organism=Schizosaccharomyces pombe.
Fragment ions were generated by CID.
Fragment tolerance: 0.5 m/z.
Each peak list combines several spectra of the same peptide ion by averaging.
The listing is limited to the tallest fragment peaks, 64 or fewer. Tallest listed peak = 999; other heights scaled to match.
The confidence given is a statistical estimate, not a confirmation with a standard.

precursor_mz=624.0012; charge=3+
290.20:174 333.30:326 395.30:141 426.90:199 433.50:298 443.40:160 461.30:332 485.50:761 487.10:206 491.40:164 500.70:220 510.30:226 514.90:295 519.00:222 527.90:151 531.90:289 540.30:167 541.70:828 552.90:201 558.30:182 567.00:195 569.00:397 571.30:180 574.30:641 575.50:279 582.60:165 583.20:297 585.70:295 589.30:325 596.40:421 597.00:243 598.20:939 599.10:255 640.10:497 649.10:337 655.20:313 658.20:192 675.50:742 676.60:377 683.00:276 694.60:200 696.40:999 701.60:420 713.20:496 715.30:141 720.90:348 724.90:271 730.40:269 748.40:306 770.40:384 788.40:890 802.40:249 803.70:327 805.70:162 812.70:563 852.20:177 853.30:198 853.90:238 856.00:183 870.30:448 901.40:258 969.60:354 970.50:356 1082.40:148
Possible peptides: {"HAEWMSQVLLTLQSVK": "99%"}
PTMs: none
Formula: C84H136N22O24S
Calculated monoisotopic mass: 1868.9819 Da
Matched intensity: 41%
Protein: SWI/SNF and RSC complexes subunit ssr4 (ssr4, Q9P7Y0)
Residues the ladder does not order: H1-M5, S6-Q7, V15-K16
Peak annotations: [(333.30, "y3"), (461.30, "y4"), (485.50, "b8++"), (500.70, "y9++"), (541.70, "b9++"), (574.30, "y5"), (598.20, "b10++"), (649.10, "b11++"), (655.20, "b5"), (675.50, "y6"), (676.60, "y6 iso1"), (788.40, "y7"), (812.70, "b14++"), (853.30, "b7-NH3 or b15-H2O++"), (870.30, "b7"), (901.40, "y8"), (969.60, "b8"), (1082.40, "b9")]